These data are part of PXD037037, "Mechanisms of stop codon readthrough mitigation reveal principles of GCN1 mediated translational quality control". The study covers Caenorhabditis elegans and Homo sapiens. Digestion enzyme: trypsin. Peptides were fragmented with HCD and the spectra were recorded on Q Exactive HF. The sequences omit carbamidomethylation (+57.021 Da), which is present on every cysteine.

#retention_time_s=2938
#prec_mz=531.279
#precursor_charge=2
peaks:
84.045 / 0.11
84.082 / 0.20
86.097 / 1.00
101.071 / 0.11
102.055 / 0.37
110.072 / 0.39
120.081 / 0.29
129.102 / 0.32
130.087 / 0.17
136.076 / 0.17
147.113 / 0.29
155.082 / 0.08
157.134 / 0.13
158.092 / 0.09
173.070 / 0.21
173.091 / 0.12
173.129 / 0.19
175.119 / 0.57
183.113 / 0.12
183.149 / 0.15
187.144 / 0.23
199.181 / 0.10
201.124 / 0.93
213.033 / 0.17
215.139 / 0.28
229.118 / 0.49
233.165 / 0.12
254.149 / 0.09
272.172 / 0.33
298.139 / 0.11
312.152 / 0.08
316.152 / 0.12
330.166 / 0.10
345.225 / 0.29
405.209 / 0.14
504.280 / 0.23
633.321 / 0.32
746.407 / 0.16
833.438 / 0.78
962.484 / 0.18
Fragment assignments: immonium E-H2O 84.045, immonium L/I 86.097, immonium E 102.055, y1-NH3 158.092, y1 175.119, a2 201.124, b2 229.118, b3-H2O 298.139, b3 316.152, int ESL 330.166, y3 405.209, y4 504.280, y5 633.321, y6 746.407, y7 833.438, y8 962.484
Likeliest peptide: VESLEVTER 99%
PTMs: none
Share of listed intensity explained: 55%
Bonds covered: 7 of 8
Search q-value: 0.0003
Protein: dUTP diphosphatase (dut-1, G5EET2)
Location: 469-477